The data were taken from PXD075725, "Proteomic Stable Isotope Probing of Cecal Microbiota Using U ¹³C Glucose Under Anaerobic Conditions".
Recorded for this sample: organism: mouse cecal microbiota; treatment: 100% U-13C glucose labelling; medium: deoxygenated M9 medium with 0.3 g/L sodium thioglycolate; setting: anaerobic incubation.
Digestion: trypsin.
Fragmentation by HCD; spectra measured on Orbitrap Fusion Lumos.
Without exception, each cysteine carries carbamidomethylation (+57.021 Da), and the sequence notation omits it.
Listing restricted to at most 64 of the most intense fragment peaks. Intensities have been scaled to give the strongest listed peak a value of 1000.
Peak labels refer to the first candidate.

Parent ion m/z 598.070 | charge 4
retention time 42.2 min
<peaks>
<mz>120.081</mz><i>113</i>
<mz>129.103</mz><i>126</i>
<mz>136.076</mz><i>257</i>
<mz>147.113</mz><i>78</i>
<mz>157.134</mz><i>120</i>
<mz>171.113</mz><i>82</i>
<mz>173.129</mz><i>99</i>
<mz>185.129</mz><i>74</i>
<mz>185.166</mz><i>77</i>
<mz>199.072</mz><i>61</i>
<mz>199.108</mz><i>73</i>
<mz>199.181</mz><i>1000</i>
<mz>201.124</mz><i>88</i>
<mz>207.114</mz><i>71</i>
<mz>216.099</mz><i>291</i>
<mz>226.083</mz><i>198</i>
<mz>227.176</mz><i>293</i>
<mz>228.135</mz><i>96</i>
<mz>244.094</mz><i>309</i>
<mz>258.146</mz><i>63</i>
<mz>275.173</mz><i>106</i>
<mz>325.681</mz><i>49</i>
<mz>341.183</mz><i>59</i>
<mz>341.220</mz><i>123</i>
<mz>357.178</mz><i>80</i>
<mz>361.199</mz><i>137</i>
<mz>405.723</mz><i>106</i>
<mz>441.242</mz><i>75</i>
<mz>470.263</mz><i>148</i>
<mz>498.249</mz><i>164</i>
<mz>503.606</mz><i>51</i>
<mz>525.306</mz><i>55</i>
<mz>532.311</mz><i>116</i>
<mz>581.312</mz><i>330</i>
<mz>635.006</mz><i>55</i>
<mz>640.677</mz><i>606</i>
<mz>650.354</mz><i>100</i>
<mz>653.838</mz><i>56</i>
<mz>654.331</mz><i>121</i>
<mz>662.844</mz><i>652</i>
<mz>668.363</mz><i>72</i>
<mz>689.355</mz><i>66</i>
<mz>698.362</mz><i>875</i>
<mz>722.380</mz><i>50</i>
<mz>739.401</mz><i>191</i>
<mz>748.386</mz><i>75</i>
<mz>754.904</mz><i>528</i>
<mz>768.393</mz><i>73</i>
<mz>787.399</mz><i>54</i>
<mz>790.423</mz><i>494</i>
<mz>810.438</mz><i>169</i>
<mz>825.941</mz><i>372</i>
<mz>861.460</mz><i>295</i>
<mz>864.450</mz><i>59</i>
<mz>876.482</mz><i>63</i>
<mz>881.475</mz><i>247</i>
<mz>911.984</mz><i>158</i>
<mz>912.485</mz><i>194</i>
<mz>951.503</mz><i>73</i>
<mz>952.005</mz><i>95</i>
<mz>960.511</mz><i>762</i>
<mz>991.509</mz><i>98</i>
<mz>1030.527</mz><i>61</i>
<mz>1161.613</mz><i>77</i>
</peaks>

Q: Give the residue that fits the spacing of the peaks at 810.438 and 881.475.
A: The peaks are 71.037 apart, matching alanine (A) with residue mass 71.037.

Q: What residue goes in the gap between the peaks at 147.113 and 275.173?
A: The two peaks differ by 128.060; this matches glutamine (Q), residue mass 128.059.

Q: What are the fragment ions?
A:
- 129.103: y1-18
- 136.076: immonium Y
- 147.113: y1
- 157.134: int AL-28
- 171.113: int GI
- 185.129: int AL
- 199.108: int PT
- 199.181: a2
- 216.099: int NE-28
- 226.083: int NE-18
- 227.176: b2
- 228.135: int IN
- 244.094: int NE
- 258.146: y2-17
- 275.173: y2
- 341.183: int PTAA
- 341.220: b3
- 357.178: int INE
- 470.263: b4
- 503.606: y13^3
- 525.306: int PTAAAL
- 532.311: y4
- 581.312: y10^2
- 640.677: y18^3
- 650.354: b6-18
- 653.838: y11-18^2
- 654.331: y11-17^2
- 662.844: y11^2
- 668.363: b6
- 689.355: y12-18^2
- 698.362: y12^2
- 722.380: b7-17
- 739.401: b7
- 748.386: y6
- 754.904: y13^2
- 790.423: y14^2
- 810.438: b8
- 825.941: y15^2
- 861.460: y16^2
- 864.450: b9-17
- 876.482: y7
- 881.475: b9
- 911.984: y17^2
- 912.485: y17^2 13C
- 951.503: y18-18^2
- 952.005: y18-17^2
- 960.511: y18^2
- 991.509: y8
- 1161.613: y10

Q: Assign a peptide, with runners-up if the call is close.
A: IINEPTAAALAYGIDKTDKEQK, 99%

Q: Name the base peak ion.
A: m/z 199.181 is a2: the first 2 residues (II), charge 1+, minus CO.

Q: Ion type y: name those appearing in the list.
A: y1, y2, y4, y6, y7, y8, y10, y11, y12, y13, y14, y15, y16, y17 and y18.

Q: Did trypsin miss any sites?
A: No cut occurred after K16 and K19, so the count is 2.

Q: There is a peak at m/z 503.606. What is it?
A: The peak at m/z 503.606 is the ion y13^3, which here means the last 13 residues (LAYGIDKTDKEQK), charge 3+.